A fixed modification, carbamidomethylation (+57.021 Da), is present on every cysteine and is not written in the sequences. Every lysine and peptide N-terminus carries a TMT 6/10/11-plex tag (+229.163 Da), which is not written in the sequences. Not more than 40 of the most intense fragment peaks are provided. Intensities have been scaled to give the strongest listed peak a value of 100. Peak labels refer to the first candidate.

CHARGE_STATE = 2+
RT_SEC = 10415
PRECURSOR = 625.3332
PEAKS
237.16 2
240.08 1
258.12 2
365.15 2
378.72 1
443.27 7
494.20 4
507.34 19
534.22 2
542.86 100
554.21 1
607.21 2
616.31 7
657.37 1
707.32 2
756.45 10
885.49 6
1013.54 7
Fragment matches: 237.16 y2 +AF, 365.15 y3 +Q, 494.20 y4 +E, 657.37 b4, 756.45 b5 +V, 885.49 b6 +E, 1013.54 b7 +Q, 616.31 precursor-H2O(2+)
Candidates, best first:
1) EAINVEQAF [confident]
Modified residues: only the fixed ones | Backbone bonds with an ion: 4 of 8

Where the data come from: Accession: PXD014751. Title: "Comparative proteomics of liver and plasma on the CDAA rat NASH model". The sample analysed here came from Rattus norvegicus. Conditions of this sample: strain: Han Wistar (RjHan:WI); time: 12 weeks on diet; diet: CDAA and CSAA animals mixed in one TMT plex. Protein digestion was performed with trypsin. The spectra come from Orbitrap Fusion Lumos, and fragmentation was by CID. Fragments were measured at unit resolution, so match them within 0.5 m/z.